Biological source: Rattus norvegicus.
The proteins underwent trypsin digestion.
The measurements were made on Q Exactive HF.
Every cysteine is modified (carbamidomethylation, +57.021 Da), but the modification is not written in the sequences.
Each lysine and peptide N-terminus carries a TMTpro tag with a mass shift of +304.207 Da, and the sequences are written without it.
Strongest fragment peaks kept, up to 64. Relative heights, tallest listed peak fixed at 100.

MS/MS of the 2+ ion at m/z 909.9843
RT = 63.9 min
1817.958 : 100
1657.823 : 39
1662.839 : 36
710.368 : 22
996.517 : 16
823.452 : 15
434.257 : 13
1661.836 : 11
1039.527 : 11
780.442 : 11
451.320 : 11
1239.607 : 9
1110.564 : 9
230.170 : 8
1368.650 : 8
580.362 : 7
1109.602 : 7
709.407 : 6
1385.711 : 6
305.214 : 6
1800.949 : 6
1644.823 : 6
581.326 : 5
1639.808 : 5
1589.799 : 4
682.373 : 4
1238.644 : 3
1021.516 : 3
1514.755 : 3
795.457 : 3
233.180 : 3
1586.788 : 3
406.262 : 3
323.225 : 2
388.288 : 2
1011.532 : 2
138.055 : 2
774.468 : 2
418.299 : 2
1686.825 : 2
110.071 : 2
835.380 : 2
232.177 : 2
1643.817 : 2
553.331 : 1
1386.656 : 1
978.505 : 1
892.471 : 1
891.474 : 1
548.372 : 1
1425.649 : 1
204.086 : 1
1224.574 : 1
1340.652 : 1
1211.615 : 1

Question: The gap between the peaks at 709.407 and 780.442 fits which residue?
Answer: A difference of 71.035 is observed; it matches alanine (A), residue mass 71.037.

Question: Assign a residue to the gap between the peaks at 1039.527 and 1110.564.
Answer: With a residue mass of 71.037, alanine (A) matches the gap of 71.037.

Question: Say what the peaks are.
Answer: 451.320 = y1; 580.362 = y2; 709.407 = y3; 780.442 = y4; 996.517 = y6; 1109.602 = y7; 1238.644 = y8; 1385.711 = y9; 434.257 = b1; 581.326 = b2; 710.368 = b3; 823.452 = b4; 1039.527 = b6; 1110.564 = b7; 1239.607 = b8; 1368.650 = b9; 891.474 = y5-18; 978.505 = y6-18; 892.471 = b5-18; 1021.516 = b6-18; 406.262 = a1; 553.331 = a2; 682.373 = a3; 795.457 = a4; 1011.532 = a6; 1211.615 = a8; 1340.652 = a9; 305.214 = tag ion

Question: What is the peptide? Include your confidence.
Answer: EFEISEAEEK - confident

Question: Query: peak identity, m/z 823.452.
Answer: That's b4 at m/z 823.452, in other words the first 4 residues (EFEI), charge 1+.

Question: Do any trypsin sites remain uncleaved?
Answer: No missed cleavages.

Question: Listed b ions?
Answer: b1, b2, b3, b4, b6, b7, b8 and b9.

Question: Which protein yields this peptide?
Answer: Syndecan-2 (Sdc2, P34900), residues 111 to 120.